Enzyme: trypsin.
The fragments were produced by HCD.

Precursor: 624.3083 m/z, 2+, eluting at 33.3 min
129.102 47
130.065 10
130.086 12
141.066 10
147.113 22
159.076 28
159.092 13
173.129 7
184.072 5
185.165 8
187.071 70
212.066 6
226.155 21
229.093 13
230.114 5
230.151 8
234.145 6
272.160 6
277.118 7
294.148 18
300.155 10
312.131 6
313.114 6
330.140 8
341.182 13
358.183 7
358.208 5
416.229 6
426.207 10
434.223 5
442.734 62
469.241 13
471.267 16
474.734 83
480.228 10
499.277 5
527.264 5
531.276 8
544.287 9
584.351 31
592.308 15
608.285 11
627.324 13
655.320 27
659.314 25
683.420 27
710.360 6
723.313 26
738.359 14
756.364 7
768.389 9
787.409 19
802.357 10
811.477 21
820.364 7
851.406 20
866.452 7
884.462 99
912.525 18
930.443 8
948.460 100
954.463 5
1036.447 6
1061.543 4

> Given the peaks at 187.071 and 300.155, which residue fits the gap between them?
The step is 113.084; leucine or isoleucine (L/I) has residue mass 113.084 and matches it.

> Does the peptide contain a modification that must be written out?
Yes: oxidation on M9.

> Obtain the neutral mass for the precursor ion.
1246.602 Da, obtained as 2 × (m/z − 1.00728).

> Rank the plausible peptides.
GEIPKDQWM[Oxidation]K
Chance of being right: 0.99

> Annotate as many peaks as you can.
y1-H2O at 129.102, y1-NH3 at 130.086, y1 at 147.113, a2 at 159.076, immonium W at 159.092, b2 at 187.071, internal PK at 226.155, y2-CH4SO at 230.151, a3 at 272.160, y2-NH3 at 277.118, y2 at 294.148, b3 at 300.155, internal PKD at 341.182, y3-CH4SO at 416.229, y6++ at 426.207, y7-CH4SO++ at 442.734, internal PKDQ at 469.241, y7++ at 474.734, y3 at 480.228, y8-CH4SO++ at 499.277, y8++ at 531.276, y4-CH4SO at 544.287, prec-CH4SO++ at 592.308, y4 at 608.285, internal PKDQW at 655.320, y5-CH4SO at 659.314, y5 at 723.313, b7 at 768.389, y6-CH4SO at 787.409, internal PKDQWM[Oxidation] at 802.357, y6 at 851.406, y7-CH4SO at 884.462, y7-H2O at 930.443, y7 at 948.460, b8 at 954.463, y8 at 1061.543

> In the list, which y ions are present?
y1, y2, y3, y4, y5, y6, y7 and y8.

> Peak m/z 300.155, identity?
m/z 300.155 represents b3, namely the first 3 residues (GEI), charge 1+.

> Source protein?
Angiotensin-converting enzyme 2 (ACE2, Q9BYF1), residues 466 to 475.